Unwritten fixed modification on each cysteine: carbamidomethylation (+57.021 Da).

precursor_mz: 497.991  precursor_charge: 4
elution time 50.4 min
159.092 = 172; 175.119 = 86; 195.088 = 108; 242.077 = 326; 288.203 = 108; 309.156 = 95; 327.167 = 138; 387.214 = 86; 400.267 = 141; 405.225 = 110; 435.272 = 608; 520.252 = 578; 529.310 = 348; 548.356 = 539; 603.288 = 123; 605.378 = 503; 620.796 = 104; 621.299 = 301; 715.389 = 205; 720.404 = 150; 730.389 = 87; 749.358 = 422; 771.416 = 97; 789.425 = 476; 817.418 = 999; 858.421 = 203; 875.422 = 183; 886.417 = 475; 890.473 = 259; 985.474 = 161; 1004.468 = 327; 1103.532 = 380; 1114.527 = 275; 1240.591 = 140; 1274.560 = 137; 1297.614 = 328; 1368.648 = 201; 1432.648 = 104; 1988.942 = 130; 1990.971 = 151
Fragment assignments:
- 520.252: b4
- 886.417: b8
- 749.358: b7
- 1103.532: y8
- 529.310: y4
- 1297.614: y10
- 1004.468: y7
- 621.299: b5
- 1114.527: b10
- 715.389: y5
- 858.421: a8
- 1368.648: y11
- 875.422: y6
- 159.092: imm(W)
- 400.267: y3
- 1240.591: y9
- 1274.560: b11
- 1988.942: p
- 603.288: b5-H2O
- 405.225: b3
- 195.088: GH internal
- 620.796: y9^2
- 387.214: b3-H2O
Possible peptides:
1) RFTDTAGHVECWERPK (very strong)
Modified residues: only the fixed ones | Monoisotopic mass: 1987.9323 Da | Bond coverage: 11 of 15 | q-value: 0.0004 | Observed mass: 1987.935 Da | Peptide ends: one end was not made by the enzyme | Residues whose order the peaks leave open: R1-T3, R14-K16

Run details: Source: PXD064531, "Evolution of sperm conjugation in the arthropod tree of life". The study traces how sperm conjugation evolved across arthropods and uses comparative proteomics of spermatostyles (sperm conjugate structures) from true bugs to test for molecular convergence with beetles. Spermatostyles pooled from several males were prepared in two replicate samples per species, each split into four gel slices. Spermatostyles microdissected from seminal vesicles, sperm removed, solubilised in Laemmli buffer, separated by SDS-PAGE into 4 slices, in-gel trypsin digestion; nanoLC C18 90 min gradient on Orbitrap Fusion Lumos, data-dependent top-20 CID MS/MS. Protease for the digest: trypsin. Run on Orbitrap Fusion Lumos.